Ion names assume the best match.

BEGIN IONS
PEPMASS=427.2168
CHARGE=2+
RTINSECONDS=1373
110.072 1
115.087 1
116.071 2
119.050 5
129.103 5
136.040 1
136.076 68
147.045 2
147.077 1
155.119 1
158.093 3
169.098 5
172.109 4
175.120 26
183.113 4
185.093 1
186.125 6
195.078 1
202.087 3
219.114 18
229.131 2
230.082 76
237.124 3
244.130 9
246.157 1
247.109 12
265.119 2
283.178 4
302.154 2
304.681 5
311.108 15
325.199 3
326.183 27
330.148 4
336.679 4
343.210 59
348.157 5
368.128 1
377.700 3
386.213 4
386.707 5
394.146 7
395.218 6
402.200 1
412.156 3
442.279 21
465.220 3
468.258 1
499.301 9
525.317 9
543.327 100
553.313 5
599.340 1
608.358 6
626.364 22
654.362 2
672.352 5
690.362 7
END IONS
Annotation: {"136.08": "imm(Y)", "158.09": "y1-NH3", "169.10": "PA internal", "175.12": "y1", "229.13": "y2-NH3", "246.16": "y2", "247.11": "b2-CH4SO", "311.11": "b2", "325.20": "y3-H2O", "326.18": "y3-NH3", "336.68": "y6-H2O²⁺", "343.21": "y3", "348.16": "b3-CH4SO", "394.15": "b3-H2O", "395.22": "p-CH4SO²⁺", "412.16": "b3", "442.28": "y4", "525.32": "y5-H2O", "543.33": "y5", "626.36": "y6-CH4SO", "672.35": "y6-H2O", "690.36": "y6"}
What it could be:
1. YM(+15.99)TVPAR	high
Chemical formula: C37H60N10O11S | Precursor error: +3.1 ppm | Explained intensity: 67% | From protein: Inhibitory synaptic factor 2A (INSYN2A, Q6ZSG2) | Position in protein: 87-93 | Protein's organism: Homo sapiens | Order not shown by the fragments: none

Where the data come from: Sample origin: Homo sapiens. Enzymatic digestion was performed using trypsin. Dissociation method: HCD.